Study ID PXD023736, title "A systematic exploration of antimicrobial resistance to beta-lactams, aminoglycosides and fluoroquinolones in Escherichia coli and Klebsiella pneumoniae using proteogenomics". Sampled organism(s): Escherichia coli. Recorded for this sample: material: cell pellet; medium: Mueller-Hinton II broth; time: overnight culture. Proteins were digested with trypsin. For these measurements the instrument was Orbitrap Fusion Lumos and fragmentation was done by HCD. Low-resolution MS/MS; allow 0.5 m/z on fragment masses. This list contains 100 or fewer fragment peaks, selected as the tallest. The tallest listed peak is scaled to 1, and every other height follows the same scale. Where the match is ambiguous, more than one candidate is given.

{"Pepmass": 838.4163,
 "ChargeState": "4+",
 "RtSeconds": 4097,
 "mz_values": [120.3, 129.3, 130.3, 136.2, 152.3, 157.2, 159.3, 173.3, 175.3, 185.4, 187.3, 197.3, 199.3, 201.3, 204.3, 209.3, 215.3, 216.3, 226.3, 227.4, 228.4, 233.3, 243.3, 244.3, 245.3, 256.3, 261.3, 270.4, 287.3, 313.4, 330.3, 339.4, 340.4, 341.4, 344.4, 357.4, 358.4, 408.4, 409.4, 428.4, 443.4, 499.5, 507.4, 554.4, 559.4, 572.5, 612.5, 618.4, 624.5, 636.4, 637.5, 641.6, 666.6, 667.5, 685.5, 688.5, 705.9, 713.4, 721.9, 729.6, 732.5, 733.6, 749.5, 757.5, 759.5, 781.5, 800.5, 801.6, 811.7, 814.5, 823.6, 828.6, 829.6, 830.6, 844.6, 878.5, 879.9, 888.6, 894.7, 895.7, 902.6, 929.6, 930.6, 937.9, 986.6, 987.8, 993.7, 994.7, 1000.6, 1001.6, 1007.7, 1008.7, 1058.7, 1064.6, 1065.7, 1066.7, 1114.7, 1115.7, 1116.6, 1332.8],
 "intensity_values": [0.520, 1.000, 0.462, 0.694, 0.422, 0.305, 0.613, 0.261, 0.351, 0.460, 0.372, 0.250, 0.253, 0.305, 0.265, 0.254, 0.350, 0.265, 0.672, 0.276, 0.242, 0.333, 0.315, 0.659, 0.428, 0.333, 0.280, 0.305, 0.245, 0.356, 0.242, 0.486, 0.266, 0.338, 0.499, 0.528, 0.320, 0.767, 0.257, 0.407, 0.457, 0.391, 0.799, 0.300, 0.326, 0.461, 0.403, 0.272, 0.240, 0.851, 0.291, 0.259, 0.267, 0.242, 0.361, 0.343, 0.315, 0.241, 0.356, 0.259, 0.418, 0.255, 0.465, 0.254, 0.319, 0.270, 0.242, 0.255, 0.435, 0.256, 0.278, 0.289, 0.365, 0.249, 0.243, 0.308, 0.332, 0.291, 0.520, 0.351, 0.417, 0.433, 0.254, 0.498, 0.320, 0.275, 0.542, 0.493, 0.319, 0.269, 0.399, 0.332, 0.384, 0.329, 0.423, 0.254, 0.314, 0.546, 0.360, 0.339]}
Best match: DKLAAITDWTAENVHHAIQATADELEVGM(+15.99)GK
How sure: 0.99
Other contenders: n/a
Formula: C144H228N40O50S | Precursor error: +3.3 ppm | Intensity explained: 31% | Backbone bonds with an ion: 19 of 30 | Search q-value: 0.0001 | From protein: Glutamate--tRNA ligase (gltX, Q8XBN2) | Organism: Escherichia coli | Measured neutral mass: 3349.636 Da
Ions assigned:
129.3	y1-H2O
159.3	immonium W
204.3	y2
244.3	b2
357.4	b3
408.4	y4
409.4	y4 M+1
428.4	b4
499.5	b5
507.4	y5
612.5	b6
618.4	y6-H2O
636.4	y6
637.5	y6 M+1
641.6	y18+++
713.4	b7
729.6	b20+++
749.5	y7
828.6	b8
878.5	y8
937.9	b17++
993.7	y9
1064.6	y10
1115.7	b10
1116.6	b10 M+1